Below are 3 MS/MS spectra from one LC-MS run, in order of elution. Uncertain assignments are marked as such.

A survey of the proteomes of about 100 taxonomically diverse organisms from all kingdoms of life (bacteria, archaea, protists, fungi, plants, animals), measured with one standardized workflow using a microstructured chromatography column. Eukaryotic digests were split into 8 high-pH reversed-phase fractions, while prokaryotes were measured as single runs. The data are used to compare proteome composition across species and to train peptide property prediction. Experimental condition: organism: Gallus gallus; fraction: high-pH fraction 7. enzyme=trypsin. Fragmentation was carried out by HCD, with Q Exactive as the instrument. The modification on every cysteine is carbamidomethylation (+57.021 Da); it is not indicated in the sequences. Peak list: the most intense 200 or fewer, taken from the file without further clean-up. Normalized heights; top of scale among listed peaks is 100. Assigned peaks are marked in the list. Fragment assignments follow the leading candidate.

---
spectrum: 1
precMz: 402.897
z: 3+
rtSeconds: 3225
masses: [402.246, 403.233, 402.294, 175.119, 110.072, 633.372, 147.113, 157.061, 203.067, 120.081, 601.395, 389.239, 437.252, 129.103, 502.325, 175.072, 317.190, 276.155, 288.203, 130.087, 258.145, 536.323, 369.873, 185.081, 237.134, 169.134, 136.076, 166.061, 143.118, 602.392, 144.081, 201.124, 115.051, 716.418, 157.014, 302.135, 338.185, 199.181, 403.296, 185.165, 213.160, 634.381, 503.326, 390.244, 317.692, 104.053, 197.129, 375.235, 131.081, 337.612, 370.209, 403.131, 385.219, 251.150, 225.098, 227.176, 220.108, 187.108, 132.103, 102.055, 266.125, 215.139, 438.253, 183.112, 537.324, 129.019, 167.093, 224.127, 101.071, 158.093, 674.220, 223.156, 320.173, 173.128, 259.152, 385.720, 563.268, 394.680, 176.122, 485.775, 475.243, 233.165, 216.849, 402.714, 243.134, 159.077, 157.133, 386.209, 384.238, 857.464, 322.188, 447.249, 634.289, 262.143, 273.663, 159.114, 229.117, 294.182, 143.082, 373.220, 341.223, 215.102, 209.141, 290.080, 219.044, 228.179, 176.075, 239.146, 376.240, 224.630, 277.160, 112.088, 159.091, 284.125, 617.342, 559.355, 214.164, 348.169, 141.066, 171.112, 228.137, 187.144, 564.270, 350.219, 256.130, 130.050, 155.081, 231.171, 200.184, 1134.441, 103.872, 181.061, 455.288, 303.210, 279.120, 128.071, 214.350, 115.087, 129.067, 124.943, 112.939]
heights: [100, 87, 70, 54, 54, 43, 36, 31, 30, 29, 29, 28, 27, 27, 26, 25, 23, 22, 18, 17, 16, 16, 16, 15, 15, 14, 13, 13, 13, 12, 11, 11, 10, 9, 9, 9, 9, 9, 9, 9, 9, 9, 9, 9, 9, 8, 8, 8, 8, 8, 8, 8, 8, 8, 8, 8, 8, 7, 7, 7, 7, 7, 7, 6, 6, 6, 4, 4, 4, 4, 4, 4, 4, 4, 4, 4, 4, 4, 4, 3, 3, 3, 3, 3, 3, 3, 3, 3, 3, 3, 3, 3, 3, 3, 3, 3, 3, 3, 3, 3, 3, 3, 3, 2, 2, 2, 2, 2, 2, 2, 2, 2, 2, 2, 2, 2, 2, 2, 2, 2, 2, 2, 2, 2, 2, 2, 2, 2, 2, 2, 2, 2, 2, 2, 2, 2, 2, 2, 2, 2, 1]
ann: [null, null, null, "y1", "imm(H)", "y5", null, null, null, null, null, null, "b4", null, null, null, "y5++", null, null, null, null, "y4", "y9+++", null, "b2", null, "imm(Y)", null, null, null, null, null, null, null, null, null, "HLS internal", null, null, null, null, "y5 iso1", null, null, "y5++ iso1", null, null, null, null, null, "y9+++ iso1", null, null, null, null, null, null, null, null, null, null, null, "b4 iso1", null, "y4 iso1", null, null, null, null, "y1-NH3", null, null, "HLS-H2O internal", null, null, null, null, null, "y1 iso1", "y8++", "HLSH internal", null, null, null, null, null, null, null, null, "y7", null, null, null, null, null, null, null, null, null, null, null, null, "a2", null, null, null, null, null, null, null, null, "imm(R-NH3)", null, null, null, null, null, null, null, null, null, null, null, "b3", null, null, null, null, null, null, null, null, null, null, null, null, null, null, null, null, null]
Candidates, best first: {"VHLSHPVYVR": 0.99}
Bond coverage: 7 of 9
Cleavage: one end was not made by the enzyme

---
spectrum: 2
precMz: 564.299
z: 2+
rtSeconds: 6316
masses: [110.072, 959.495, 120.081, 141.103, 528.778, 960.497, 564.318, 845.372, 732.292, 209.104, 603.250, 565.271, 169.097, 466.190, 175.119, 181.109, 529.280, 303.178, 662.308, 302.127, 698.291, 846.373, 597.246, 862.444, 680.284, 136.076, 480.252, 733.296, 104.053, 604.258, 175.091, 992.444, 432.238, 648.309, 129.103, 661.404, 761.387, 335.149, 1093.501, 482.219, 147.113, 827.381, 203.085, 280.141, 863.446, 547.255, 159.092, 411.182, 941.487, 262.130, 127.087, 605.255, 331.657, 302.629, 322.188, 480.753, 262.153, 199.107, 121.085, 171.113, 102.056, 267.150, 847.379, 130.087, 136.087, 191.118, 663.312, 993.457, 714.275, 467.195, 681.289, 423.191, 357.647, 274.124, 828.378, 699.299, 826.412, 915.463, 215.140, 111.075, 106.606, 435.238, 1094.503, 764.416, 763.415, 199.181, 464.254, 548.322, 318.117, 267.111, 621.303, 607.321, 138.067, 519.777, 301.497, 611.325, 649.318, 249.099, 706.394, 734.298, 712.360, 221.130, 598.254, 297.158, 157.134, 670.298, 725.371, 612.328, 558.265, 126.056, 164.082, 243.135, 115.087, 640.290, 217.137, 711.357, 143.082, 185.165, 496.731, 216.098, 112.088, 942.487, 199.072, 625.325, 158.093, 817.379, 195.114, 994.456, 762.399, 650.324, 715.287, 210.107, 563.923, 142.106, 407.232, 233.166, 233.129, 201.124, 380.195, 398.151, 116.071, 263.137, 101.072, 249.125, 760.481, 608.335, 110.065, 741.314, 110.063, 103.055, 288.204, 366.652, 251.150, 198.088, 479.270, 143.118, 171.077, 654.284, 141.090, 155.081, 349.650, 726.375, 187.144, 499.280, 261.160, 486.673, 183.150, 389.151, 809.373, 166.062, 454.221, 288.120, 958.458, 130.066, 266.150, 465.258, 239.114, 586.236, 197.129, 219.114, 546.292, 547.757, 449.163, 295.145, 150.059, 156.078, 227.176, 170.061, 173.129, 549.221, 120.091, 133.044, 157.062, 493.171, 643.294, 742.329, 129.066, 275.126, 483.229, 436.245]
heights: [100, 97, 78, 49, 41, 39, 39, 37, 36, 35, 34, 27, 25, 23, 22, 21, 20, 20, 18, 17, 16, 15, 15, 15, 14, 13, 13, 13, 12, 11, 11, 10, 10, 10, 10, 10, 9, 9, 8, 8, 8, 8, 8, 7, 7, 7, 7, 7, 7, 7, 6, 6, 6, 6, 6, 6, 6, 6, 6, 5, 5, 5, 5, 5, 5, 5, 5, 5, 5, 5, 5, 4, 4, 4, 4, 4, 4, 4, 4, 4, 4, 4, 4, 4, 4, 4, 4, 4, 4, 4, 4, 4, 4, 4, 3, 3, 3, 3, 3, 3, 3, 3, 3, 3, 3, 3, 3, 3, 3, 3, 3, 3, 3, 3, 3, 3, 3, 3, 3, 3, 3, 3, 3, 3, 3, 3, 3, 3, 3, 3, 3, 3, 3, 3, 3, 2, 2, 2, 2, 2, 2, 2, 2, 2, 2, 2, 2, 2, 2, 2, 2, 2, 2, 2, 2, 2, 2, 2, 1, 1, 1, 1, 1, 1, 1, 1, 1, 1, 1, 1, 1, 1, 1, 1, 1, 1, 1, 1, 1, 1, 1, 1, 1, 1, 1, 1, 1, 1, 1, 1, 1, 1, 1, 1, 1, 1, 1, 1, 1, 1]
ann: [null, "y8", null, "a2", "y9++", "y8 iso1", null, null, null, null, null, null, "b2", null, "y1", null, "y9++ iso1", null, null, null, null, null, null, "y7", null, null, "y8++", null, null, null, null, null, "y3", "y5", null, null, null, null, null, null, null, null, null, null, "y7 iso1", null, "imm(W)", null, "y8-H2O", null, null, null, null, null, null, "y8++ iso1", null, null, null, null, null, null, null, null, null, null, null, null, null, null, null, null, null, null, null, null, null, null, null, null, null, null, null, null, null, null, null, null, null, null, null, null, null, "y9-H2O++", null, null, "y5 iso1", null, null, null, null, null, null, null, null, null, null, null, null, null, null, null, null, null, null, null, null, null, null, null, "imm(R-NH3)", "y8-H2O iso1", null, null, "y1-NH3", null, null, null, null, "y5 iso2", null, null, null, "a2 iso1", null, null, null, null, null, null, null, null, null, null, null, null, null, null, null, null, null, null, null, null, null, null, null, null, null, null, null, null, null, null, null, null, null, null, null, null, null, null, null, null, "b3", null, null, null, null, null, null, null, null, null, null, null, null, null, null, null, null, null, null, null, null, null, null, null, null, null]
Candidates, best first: {"APPTLTDWAR": 0.99}
Bond coverage: 6 of 9
Cleavage: one end was not made by the enzyme

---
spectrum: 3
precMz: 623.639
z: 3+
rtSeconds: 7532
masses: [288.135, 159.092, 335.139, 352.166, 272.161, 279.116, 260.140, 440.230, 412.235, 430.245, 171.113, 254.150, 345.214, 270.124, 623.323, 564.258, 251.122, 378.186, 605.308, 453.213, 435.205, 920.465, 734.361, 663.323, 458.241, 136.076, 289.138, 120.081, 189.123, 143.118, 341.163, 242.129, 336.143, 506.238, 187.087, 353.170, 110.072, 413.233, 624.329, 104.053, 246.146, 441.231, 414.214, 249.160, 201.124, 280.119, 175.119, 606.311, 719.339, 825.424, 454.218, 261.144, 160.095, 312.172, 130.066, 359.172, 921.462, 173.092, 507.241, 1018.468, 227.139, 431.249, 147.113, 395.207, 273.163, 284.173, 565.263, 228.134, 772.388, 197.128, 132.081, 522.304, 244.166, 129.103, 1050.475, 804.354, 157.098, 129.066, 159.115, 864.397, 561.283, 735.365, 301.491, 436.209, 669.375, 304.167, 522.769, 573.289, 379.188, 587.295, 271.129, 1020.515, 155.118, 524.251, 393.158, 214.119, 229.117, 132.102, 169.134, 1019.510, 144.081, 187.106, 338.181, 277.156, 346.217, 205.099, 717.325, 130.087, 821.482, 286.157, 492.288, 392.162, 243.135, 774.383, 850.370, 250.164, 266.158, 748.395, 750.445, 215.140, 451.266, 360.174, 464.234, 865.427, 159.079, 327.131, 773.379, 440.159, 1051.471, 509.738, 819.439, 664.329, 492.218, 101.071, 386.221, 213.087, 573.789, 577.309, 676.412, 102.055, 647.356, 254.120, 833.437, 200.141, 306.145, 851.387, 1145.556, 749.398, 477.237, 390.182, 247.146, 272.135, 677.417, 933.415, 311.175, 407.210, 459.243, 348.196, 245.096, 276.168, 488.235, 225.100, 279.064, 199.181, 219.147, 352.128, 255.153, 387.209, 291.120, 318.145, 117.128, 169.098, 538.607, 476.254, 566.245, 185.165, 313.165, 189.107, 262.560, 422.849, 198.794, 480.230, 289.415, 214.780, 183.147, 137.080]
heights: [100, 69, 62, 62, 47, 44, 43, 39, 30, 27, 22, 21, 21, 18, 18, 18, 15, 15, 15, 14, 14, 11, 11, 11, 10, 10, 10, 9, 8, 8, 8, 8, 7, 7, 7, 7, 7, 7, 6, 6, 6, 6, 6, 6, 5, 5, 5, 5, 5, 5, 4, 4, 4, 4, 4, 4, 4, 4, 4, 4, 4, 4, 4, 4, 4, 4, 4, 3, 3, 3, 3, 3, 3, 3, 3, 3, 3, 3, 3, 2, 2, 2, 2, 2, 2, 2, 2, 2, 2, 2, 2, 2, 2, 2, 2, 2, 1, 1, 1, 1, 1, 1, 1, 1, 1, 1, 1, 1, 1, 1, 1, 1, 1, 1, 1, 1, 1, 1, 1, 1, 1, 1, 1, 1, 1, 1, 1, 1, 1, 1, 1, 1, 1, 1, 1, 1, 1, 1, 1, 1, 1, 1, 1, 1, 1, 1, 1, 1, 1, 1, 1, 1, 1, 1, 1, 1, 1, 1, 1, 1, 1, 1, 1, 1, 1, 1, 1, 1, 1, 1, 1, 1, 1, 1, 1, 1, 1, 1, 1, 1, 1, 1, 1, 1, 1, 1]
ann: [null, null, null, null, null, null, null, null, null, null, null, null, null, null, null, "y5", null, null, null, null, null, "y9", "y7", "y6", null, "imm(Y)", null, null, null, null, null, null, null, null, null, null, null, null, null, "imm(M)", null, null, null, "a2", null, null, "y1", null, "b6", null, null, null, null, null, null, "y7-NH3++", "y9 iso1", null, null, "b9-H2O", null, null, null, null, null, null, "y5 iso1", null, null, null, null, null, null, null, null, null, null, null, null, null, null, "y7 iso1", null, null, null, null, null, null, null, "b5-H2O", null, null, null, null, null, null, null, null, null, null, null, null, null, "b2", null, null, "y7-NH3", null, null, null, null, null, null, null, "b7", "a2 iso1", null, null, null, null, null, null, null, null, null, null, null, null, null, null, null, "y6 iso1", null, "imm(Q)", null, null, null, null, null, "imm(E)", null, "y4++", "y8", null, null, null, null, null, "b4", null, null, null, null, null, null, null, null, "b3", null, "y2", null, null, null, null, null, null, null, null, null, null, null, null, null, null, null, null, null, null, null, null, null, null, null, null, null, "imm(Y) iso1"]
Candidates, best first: {"YIAEQNMVSVAVGCATR": 0.70}